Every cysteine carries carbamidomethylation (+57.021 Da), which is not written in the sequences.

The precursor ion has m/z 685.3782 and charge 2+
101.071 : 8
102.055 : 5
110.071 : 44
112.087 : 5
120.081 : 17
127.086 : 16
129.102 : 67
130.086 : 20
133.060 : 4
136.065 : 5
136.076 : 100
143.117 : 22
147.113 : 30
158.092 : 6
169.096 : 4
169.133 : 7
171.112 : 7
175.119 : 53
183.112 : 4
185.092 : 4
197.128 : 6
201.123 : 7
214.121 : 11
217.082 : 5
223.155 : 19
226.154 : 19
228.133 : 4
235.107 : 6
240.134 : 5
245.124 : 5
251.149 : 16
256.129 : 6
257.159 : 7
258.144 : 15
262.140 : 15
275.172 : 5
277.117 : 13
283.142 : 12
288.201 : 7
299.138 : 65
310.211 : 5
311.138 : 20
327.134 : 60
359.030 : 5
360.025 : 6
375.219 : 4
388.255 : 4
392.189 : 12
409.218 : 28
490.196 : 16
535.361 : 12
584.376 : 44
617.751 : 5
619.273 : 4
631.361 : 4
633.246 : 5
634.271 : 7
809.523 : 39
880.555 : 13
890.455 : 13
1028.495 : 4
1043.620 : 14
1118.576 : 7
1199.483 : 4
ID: YYYAPKPVIQK
ID confidence: 99%
Lower-ranked matches: n/a
Molecular formula: C68H100N14O16
Precursor mass error: -1.7 ppm
Intensity explained: 56%
Backbone bonds with an ion: 7 of 10
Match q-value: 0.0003
Observed mass: 1368.742 Da
Stretches of unproven order: P5-K6, P7-V8
Peaks accounted for:
- 101.07: imm Q
- 129.10: y1-H2O
- 130.09: y1-NH3
- 136.08: imm Y
- 147.11: y1
- 169.10: internal AP
- 169.13: internal PV-CO
- 197.13: internal PV
- 226.15: internal PK
- 235.11: internal YA
- 257.16: y2-H2O
- 258.14: y2-NH3
- 275.17: y2
- 299.14: a2
- 310.21: internal PVI
- 327.13: b2
- 388.26: y3
- 490.20: b3
- 535.36: internal PKPVI
- 584.38: y5
- 809.52: y7
- 880.56: y8
- 1043.62: y9

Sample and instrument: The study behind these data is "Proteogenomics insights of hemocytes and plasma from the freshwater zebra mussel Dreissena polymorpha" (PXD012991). The biological material was derived from Dreissena polymorpha. The protease used was trypsin. The spectra were recorded on Q Exactive.